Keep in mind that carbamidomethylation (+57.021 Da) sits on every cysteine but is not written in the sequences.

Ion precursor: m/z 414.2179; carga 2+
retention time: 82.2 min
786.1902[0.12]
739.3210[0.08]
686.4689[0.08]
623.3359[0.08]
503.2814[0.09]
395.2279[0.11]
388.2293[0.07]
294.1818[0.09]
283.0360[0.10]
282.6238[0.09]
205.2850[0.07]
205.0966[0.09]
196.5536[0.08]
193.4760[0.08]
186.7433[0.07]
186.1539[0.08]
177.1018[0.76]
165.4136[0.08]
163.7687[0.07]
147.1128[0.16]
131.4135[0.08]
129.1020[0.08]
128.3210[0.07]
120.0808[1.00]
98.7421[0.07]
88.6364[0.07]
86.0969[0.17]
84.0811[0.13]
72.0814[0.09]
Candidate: GFDITFK
Match confidence: very likely
Formula: C40H58N8O11 | Theoretical neutral mass: 826.4225 Da | Share of listed intensity explained: 63% | Backbone bonds with an ion: 4 of 6 | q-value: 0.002 | Source protein: Dolichyl-diphosphooligosaccharide--protein glycosyltransferase 48 kDa subunit (DDOST, A0A671URB6) | Position in protein: 81-87 | Protein's organism: Sparus aurata | Residues whose order the peaks leave open: G1-F2, D3-I4
Fragment matches: immonium K-17 at 84.08, immonium L/I at 86.10, immonium F at 120.08, y1-18 at 129.10, y1 at 147.11, a2 at 177.10, b2 at 205.10, y2 at 294.18, y3 at 395.23, y5 at 623.34

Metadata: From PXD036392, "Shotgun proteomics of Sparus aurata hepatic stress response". The sample was taken from Sparus aurata. The sample: material: liver; trial: overcrowding; time: 54 days. Peptides were generated by digestion with trypsin. Instrument = Q Exactive.